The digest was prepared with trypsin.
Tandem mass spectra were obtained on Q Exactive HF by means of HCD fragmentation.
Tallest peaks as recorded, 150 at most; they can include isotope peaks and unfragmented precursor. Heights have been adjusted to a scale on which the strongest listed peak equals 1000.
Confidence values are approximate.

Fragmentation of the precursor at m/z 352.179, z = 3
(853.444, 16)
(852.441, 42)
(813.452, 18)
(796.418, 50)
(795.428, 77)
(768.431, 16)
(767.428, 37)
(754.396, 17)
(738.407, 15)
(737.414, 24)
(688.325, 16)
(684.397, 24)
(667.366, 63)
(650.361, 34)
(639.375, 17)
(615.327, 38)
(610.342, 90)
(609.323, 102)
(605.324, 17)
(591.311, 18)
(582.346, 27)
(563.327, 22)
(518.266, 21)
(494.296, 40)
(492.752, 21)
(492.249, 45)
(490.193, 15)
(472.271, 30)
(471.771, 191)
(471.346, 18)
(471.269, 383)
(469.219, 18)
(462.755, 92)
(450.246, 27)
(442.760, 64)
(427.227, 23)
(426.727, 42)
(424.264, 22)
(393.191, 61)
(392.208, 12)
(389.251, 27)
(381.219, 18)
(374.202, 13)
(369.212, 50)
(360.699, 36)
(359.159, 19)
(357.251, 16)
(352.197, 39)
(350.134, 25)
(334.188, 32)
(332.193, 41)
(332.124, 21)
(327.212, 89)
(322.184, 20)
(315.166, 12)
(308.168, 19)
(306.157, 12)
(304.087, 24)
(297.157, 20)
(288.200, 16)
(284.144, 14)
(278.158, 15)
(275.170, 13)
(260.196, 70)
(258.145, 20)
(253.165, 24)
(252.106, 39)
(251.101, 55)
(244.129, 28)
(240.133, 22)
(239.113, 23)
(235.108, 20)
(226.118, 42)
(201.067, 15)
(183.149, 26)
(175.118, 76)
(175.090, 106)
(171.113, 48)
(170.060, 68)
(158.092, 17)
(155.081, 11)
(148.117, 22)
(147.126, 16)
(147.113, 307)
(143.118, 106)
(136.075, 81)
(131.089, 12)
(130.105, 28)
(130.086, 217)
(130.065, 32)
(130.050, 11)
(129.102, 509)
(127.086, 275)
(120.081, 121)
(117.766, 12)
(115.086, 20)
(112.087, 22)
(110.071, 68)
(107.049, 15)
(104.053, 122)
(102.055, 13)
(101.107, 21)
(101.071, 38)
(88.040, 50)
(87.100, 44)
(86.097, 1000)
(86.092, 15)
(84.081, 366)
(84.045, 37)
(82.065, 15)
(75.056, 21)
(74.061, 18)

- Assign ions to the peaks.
  147.113: y1 +K
74.061: y1²⁺
260.196: y2 +L
494.296: y4 +SF
609.323: y5 +D
737.414: y6 +K
369.212: y6²⁺
852.441: y7 +D
426.727: y7²⁺
492.249: y8²⁺ +M
129.102: y1-H2O
130.086: y1-NH3
389.251: y3-H2O
591.311: y5-H2O
360.699: y6-NH3²⁺
175.090: a2
332.124: DSF-H2O internal
350.134: DSF internal
490.193: MDKD internal
84.081: K-NH3 immonium
86.097: L/I immonium
88.040: D immonium
101.107: K immonium
104.053: M immonium
120.081: F immonium
87.100: L/I immonium 13C
131.089: y1-NH3 13C
148.117: y1 13C
427.227: y7²⁺ 13C
492.752: y8²⁺ 13C
853.444: y7 13C

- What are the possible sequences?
  AMDKDSFLK
Estimated probability: 99%
Not ruled out: nothing close

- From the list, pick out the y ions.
  y1, y2, y4, y5, y6, y7 and y8.